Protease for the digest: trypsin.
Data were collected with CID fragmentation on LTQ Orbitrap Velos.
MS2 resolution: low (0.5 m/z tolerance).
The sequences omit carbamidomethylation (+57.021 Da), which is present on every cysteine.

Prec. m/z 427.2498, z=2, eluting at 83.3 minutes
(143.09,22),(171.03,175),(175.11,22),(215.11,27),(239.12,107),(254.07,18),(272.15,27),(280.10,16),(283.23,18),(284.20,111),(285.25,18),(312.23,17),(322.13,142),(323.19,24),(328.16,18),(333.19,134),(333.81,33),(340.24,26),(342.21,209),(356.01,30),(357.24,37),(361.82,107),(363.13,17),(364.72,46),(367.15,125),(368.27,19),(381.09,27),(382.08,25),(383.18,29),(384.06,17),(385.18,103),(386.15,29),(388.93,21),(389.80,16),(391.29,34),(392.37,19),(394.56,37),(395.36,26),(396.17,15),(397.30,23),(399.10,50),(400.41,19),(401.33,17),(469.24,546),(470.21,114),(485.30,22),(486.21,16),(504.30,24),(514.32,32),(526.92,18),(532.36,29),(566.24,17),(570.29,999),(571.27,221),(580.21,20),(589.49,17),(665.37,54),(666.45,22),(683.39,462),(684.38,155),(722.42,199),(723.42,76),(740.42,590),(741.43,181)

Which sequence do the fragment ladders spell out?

From precursor m/z 427.2498 and charge 2+, the neutral mass comes to 852.485 Da.

The y ions, taken from the C-terminus, build up from water plus a proton (19.018):
y1 175.11: +156.09 = R
y2 322.13: +147.02 = F
y3 469.24: +147.11 = F
y4 570.29: +101.05 = T
y5 683.39: +113.10 = L/I
y6 740.42: +57.03 = G
Interval from the last y ion to the full peptide (MH+): 113.07 = L/I

In the b series, reading runs from the N-terminus and begins at a proton (1.007):
b2 171.03: +170.02 = a gap that fits A + V, or G + L/I (order open)
b3 284.20: +113.17 = L/I
b4 385.18: +100.98 = T
b5 532.36: +147.18 = F
From: last b ion; to: whole peptide (MH+ - H2O); difference: 303.12 = a gap that fits F + R, or M(+15.99) + R (order open)

The sequence assigned to this spectrum is IGLTFFR, and its computed mass is 852.486 Da. Caveat: nothing in these steps tells L from I.

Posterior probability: 99%
Explained peaks:
a2 143.09
b2 171.03
y1 175.11
b3 284.20
y2 322.13
y5-18^2+ 333.19
y5^2+ 342.21
a4 357.24
y6-18^2+ 361.82
b4-18 367.15
b4-18 M+1 368.27
b4 385.18
b4 M+1 386.15
y3 469.24
y3 M+1 470.21
a5 504.30
b5-18 514.32
b5 532.36
y4 570.29
y4 M+1 571.27
y5-18 665.37
y5 683.39
y5 M+1 684.38
y6-18 722.42
y6 740.42
y6 M+1 741.43